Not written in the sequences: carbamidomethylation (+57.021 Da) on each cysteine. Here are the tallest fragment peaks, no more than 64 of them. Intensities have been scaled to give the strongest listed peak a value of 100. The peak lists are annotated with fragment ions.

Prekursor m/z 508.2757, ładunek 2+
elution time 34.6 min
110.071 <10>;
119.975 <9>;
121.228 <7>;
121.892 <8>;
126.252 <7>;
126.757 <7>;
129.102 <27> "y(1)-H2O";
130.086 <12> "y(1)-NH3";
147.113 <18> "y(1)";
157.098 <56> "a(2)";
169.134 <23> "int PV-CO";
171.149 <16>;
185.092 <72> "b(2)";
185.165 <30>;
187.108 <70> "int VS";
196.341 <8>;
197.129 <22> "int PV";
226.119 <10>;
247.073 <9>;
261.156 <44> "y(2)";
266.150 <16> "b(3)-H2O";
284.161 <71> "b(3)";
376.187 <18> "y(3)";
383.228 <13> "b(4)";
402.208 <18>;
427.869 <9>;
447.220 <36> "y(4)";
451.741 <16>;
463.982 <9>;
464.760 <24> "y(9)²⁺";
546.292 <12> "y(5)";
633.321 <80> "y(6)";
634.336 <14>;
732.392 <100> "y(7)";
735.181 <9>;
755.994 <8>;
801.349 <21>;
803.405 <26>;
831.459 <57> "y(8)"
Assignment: SPVVSVADNK
Reliability: confident, 99%
Chemical formula: C43H74N12O16
Monoisotopic mass: 1014.5346 Da
Error: +2.2 ppm
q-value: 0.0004
From protein: Uncharacterized protein (BV898_08626, A0A1W0WPU3)
Organism: Hypsibius exemplaris
Order taken from the database: none

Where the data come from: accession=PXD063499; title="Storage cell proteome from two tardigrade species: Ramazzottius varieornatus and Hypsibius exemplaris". Species listed for the study: Ramazzottius varieornatus and Hypsibius exemplaris. Sample details: material: storage cells; treatment: starved 48 h. Digestion: trypsin. Precursors were fragmented using HCD; instrument: Orbitrap Exploris 480.